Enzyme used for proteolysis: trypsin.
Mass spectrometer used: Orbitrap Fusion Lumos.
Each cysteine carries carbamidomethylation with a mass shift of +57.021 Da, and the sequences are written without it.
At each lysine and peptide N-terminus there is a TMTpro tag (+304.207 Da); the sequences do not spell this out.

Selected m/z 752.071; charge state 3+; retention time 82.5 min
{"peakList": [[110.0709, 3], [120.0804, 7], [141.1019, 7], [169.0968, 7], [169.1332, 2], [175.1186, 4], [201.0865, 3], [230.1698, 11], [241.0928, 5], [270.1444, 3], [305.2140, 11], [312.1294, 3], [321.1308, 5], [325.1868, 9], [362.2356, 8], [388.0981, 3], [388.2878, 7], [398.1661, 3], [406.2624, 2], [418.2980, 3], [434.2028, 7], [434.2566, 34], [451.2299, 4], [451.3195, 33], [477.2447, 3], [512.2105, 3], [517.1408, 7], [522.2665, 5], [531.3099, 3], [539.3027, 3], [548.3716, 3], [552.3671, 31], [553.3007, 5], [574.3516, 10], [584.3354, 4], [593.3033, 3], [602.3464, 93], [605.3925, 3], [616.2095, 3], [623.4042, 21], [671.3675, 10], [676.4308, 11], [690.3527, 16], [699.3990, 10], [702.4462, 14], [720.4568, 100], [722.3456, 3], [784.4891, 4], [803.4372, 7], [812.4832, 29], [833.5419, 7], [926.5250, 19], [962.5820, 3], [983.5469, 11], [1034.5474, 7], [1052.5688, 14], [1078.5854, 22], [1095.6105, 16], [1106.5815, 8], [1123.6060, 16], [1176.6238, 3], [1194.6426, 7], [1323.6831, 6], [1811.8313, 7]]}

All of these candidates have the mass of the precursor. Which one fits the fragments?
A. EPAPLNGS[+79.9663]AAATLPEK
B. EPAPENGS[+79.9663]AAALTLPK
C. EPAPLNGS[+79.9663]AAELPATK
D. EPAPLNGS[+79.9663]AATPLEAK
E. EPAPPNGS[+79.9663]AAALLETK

Which one? C, EPAPLNGS[+79.9663]AAELPATK. Matched b and y ions per candidate: 9 for A, 6 for B, 13 for C, 9 for D and 6 for E.

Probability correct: 0.99
Assigned peaks: y1 +K (451.32) | y2 +T (552.37) | y3 +A (623.40) | y4 +P (720.46) | y5 +L (833.54) | y6 +E (962.58) | b1 +E (434.26) | b2 +P (531.31) | b3 +A (602.35) | b4 +P (699.40) | b5 +L (812.48) | b6 +N (926.53) | b7 +G (983.55) | y3-18 (605.39) | y4-18 (702.45) | b3-18 (584.34) | b8-98 (1052.57) | b9-98 (1123.61) | b10-98 (1194.64) | b11-98 (1323.68) | a1 (406.26) | a3 (574.35) | a5 (784.49) | PA-28 internal (141.10) | PA internal (169.10) | AE internal (201.09) | PAT internal (270.14) | PLN internal (325.19) | intact tag (305.21)